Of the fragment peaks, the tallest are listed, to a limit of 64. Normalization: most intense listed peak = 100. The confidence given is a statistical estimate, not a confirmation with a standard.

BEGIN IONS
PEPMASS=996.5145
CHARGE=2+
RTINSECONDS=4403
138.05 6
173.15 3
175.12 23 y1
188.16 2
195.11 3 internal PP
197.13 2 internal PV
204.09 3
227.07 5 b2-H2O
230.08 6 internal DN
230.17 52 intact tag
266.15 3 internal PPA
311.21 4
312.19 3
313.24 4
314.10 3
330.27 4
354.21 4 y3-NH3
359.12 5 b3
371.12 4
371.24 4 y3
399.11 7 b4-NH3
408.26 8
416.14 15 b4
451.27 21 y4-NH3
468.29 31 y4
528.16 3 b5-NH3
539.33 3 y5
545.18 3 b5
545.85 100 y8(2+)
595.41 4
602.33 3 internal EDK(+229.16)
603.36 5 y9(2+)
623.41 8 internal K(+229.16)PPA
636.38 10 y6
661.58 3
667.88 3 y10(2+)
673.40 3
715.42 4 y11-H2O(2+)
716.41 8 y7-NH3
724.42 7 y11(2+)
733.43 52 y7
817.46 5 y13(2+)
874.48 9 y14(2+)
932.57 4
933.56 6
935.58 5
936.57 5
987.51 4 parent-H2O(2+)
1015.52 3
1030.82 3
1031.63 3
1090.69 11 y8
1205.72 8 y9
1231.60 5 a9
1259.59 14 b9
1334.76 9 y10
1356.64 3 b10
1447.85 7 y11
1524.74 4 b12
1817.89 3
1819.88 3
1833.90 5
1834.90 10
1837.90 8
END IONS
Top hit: (+42.01)-SDNGELEDK(+229.16)PPAPPVR (99%)
PTMs: acetylation on the N-terminus and a TMT 6/10/11-plex tag on K9
Explained intensity: 81%
Backbone bonds with an ion: 13 of 15

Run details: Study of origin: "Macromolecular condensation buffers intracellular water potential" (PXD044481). The sample was sourced from Mus musculus. Experimental condition: material: primary lung fibroblasts; tmt channels: control, hypoosmotic, hyperosmotic, low temperature, high temperature (duplicates) mixed in one run. The protein sample was treated with trypsin for digestion. Fragmentation by HCD; spectra measured on Q Exactive.